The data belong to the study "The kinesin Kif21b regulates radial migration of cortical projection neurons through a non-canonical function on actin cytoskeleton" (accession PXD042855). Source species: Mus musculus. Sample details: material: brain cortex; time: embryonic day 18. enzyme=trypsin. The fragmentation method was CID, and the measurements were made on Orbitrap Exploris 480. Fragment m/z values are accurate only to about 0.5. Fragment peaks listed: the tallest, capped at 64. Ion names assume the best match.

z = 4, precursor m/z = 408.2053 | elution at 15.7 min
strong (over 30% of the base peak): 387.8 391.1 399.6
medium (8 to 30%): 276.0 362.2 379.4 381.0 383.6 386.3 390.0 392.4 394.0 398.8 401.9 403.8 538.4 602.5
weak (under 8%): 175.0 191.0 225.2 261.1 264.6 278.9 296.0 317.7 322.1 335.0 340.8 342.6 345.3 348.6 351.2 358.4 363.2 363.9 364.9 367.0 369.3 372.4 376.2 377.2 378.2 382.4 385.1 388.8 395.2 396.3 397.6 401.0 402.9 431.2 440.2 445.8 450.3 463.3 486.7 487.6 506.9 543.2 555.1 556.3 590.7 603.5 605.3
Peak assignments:
322.1	y2 +M(ox)R
450.3	y3 +Q
362.2	y5^2+ +LC(cam)
225.2	b2 +SH
602.5	y9-H2O^2+
391.1	b4-H2O
403.8	precursor-H2O^4+
Interpretation: SHAIFTIHLC(cam)QM(ox)R, 99%
PTMs: carbamidomethylation on C10 and oxidation on M12 | Calculated monoisotopic mass: 1628.7916 Da | Precursor error: +0.3 ppm | Share of listed intensity explained: 15% | Bond coverage: 4 of 12 | Protein: Kinesin-like protein KIF21B (Kif21b, Q9QXL1) | Location: 225-237 | Order taken from the database: S1-H2, A3-H8, L9-C10, M12-R13